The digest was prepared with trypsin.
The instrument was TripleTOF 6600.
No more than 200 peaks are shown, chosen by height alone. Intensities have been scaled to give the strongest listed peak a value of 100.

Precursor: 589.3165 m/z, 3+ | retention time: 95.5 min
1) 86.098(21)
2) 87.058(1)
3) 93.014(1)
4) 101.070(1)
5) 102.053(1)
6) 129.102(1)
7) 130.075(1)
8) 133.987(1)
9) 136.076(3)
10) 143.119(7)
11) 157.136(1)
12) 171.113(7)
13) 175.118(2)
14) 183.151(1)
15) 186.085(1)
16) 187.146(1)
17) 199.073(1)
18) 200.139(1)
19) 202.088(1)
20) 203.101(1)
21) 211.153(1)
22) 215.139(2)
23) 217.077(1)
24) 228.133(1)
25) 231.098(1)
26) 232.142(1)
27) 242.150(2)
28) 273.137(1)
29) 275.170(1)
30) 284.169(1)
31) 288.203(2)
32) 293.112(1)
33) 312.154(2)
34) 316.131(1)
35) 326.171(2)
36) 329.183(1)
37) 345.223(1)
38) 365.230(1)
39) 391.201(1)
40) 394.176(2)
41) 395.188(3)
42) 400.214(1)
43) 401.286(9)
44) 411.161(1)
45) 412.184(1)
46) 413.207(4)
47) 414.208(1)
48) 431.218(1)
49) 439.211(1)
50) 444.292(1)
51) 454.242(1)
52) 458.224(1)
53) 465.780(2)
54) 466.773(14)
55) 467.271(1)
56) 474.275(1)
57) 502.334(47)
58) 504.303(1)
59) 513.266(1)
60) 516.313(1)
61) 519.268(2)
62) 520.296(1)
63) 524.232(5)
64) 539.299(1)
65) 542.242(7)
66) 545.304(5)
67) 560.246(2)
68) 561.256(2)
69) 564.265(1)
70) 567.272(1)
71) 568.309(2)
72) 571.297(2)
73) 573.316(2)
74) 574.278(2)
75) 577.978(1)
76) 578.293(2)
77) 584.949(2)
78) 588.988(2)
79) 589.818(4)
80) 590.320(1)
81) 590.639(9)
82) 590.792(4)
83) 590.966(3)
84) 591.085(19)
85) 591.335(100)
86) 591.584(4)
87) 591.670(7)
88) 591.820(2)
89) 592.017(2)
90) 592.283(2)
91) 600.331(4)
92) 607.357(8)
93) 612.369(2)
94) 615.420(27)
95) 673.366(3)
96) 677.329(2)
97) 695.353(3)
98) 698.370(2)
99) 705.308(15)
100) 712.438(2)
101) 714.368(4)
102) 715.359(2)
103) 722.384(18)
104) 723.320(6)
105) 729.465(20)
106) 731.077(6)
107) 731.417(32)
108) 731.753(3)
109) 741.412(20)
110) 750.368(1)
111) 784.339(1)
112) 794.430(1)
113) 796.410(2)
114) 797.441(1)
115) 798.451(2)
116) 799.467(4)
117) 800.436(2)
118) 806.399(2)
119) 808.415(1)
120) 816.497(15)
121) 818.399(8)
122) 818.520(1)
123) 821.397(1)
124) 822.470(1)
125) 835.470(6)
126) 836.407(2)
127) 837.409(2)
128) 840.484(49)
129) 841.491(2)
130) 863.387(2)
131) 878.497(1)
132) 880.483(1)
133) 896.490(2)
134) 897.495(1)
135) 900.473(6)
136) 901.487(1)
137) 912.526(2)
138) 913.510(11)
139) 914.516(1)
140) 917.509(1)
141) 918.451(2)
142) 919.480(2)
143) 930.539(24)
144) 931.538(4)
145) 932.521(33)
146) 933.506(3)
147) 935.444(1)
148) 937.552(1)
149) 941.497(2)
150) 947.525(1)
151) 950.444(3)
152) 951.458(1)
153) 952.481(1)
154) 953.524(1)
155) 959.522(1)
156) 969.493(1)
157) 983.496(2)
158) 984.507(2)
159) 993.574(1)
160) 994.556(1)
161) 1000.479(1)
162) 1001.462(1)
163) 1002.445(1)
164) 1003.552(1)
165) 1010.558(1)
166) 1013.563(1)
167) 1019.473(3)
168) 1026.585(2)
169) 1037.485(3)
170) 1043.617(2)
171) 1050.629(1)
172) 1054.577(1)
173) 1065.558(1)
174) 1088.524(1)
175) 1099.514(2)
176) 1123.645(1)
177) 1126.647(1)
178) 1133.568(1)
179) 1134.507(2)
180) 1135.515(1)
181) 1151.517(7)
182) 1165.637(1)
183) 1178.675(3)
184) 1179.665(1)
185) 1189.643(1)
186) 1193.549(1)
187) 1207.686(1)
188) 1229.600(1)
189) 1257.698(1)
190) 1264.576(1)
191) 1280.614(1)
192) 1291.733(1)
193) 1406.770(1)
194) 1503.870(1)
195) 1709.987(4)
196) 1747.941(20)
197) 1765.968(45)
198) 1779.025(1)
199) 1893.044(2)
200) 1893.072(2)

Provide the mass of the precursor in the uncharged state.
It is 1764.928 Da, since (m/z − 1.00728) × 3 gives that value.

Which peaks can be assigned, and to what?
y1 at 175.118, y2 at 288.203, y3 at 401.286, y4 at 502.334, y5 at 615.420, y6 at 729.465, y6^2+ at 365.230, y7 at 816.497, y8 at 930.539, y8^2+ at 465.780, y9 at 1043.617, b4 at 431.218, b5 at 560.246, b6 at 723.320, b7 at 836.407, b8 at 950.444, b9 at 1037.485, b10 at 1151.517, y6-17 at 712.438, y7-17 at 799.467, y8-18 at 912.526, y8-17 at 913.510, y9-17 at 1026.585, y10-17 at 1189.643, b2-18 at 199.073, b3-18 at 312.154, b4-18 at 413.207, b5-18 at 542.242, b6-18 at 705.308, b7-18 at 818.399, b9-18 at 1019.473, b10-17 at 1134.507, a1 at 102.053, a7 at 808.415, internal NIT at 329.183, internal YLN at 391.201, Imm-L/I at 86.098, Imm-Y at 136.076, b4-18 iso1 at 414.208, y8-17 iso1 at 914.516, y8 iso1 at 931.538, b10-17 iso1 at 1135.515

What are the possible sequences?
ESITEYLNSNITLLR
Probability: 0.99
Alternative assignments: none

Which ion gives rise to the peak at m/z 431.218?
You are looking at b4 at m/z 431.218, which corresponds to the first 4 residues (ESIT), charge 1+.